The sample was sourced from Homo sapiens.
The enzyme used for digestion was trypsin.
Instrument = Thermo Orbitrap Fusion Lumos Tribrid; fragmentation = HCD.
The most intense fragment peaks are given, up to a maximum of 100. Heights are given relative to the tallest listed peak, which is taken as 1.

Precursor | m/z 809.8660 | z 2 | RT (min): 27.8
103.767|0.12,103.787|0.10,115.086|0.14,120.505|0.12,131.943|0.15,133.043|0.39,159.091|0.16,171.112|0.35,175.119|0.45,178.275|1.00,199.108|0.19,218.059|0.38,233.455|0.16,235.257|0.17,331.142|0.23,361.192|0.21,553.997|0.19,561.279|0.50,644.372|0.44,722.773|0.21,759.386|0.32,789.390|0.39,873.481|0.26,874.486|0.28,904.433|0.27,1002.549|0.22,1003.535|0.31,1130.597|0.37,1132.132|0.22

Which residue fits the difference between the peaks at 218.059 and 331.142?
The gap is 113.083, which matches leucine or isoleucine (L/I), residue mass 113.084.

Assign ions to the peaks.
y1 (175.12), y2 (361.19), y4 (561.28), y6 (789.39), b2 (218.06), b3 (331.14), immonium C(cam) (133.04), immonium W (159.09)

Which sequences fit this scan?
- GC[Carbamidomethyl]LANQADLDAEWR 99%